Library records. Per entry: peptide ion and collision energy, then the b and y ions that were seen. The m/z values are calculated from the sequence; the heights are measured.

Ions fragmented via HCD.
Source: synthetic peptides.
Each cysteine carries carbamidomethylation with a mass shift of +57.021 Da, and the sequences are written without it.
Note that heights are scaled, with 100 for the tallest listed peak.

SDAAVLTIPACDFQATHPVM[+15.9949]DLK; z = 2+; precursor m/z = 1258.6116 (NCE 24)
1745.799,100 <y15> | 658.341,23 <b7> | 557.293,19 <b6> | 444.209,19 <b5> | 718.380,18 <y6>
771.425,12 <b8> | 345.140,10 <b4> | 1157.582,10 <y21^2> | 873.403,10 <y15^2> | 929.945,9 <y16^2>
1037.011,9 <y18^2> | 855.439,8 <y7> | 260.197,7 <y2> | 1858.883,6 <y16> | 980.469,6 <y17^2>
1302.651,6 <y11> | 1959.930,6 <y17> | 1129.017,4 <b21^2> | 1027.524,4 <y9> | 1798.843,3 <b17>
522.259,3 <y4> | 1417.678,3 <y12> | 956.487,3 <y8> | 1577.709,3 <y13> | 1214.572,2 <b12>
1648.746,2 <y14>

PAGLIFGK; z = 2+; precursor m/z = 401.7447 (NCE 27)
705.429,100 <y7> | 634.392,80 <y6> | 169.097,31 <b2> | 351.203,27 <y3> | 147.113,26 <y1>
204.134,26 <y2> | 339.203,20 <b4> | 464.287,18 <y4> | 226.119,13 <b3> | 452.287,11 <b5>

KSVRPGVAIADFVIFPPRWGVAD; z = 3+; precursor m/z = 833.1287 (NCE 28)
897.458,100 <y8> | 670.888,98 <b13^2> | 727.430,61 <b14^2> | 621.354,54 <b12^2> | 1044.526,51 <y9>
800.964,45 <b15^2> | 449.233,37 <y8^2> | 547.819,30 <b11^2> | 1157.610,29 <y10> | 800.405,15 <y7>
1094.632,8 <b11> | 1147.152,7 <b21^2> | 522.767,7 <y9^2> | 205.082,5 <y2> | 1256.679,5 <y11>
1340.769,4 <b13> | 908.568,4 <b9> | 849.490,4 <b16^2> | 134.045,3 <y1> | 398.245,3 <b8^2>
471.304,3 <b4>

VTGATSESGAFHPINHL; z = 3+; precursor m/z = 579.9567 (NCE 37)
593.341,100 <y5> | 201.123,39 <b2> | 269.161,38 <y2> | 383.204,28 <y3> | 1092.558,26 <y10>
1308.633,16 <y12> | 730.399,16 <y6> | 1005.526,13 <y9> | 546.783,12 <y10^2> | 496.288,10 <y4>
877.468,10 <y7> | 654.820,9 <y12^2> | 258.145,8 <b3>